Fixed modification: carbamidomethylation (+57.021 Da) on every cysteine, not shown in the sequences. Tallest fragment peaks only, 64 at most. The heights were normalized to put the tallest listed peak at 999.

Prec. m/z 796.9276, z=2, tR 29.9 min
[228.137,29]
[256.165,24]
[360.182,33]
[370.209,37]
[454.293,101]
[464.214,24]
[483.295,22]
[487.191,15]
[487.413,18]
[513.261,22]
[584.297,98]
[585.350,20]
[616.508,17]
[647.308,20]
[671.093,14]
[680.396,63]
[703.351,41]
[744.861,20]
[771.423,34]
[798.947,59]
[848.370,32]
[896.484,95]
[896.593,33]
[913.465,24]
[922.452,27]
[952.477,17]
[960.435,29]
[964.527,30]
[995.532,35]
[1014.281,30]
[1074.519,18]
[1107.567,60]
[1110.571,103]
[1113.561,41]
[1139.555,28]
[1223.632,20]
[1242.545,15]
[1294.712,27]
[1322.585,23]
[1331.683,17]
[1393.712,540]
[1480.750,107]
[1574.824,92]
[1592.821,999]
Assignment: IGGAALDVTDPEPLPK
Probability correct: 0.99
Molecular formula: C71H117N17O24
Calculated monoisotopic mass: 1591.8457 Da
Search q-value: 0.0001
Taxon: Periconia digitata
Neutral mass: 1591.841 Da
Explained peaks: 680.396 y6 | 896.484 y8 | 995.532 y9 | 1110.571 y10 | 1223.632 y11 | 1294.712 y12 | 228.137 b3 | 370.209 b5 | 483.295 b6 | 913.465 b10 | 1139.555 b12 | 703.351 y14-NH3++ | 1331.683 b14-H2O

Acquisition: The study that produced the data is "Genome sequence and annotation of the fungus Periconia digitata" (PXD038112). Species of origin: Periconia digitata. Conditions of this sample: strain: Y3 (CNCM I-4278); material: mycelium. The protease here was trypsin. Instrument of acquisition: timsTOF Pro.